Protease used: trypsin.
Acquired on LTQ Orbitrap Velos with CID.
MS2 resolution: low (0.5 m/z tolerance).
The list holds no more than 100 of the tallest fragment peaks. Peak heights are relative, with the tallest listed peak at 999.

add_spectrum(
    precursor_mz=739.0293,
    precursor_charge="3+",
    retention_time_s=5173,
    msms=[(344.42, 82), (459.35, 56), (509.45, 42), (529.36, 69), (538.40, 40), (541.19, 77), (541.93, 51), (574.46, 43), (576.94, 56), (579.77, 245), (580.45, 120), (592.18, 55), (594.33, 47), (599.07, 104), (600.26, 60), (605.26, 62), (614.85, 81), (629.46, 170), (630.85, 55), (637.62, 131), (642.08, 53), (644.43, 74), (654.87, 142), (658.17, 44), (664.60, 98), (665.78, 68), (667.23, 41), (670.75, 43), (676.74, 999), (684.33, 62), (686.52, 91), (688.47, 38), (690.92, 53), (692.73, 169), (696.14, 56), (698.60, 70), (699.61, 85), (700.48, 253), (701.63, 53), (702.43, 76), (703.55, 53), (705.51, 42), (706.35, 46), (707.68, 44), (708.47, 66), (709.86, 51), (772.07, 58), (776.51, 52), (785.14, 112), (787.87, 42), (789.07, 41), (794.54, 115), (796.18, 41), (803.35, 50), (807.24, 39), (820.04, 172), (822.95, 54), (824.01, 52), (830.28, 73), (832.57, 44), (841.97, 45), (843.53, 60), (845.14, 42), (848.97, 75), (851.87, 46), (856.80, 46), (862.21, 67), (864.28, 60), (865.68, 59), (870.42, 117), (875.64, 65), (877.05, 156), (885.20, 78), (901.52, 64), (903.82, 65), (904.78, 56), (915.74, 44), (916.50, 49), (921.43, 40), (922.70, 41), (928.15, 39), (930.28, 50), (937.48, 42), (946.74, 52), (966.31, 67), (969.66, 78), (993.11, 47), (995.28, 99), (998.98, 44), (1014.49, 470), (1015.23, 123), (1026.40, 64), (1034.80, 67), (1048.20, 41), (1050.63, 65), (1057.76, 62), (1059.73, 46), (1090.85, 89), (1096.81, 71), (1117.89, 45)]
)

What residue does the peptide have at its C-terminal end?
Lysine, written K.

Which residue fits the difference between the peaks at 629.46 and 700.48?
They sit 71.02 apart, and that matches alanine (A) (residue mass 71.04).

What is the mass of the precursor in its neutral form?
The value is 2214.066 Da, the product of (m/z − 1.00728) and 3.

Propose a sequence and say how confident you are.
1. TSPPRFLEEPDDMAGLSPQK, probability 99%

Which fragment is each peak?
676.74 = y18³⁺, 1014.49 = y18²⁺, 700.48 = y7, 579.77 = y11²⁺, 629.46 = y6, 692.73 = b12²⁺, 785.14 = b14-H2O²⁺, 686.52 = b6, 459.35 = y4, 701.63 = y7+i

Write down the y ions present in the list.
y4, y6, y7, y11 and y18.

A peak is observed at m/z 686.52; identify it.
The peak at m/z 686.52 belongs to b6, i.e. the first 6 residues (TSPPRF), charge 1+.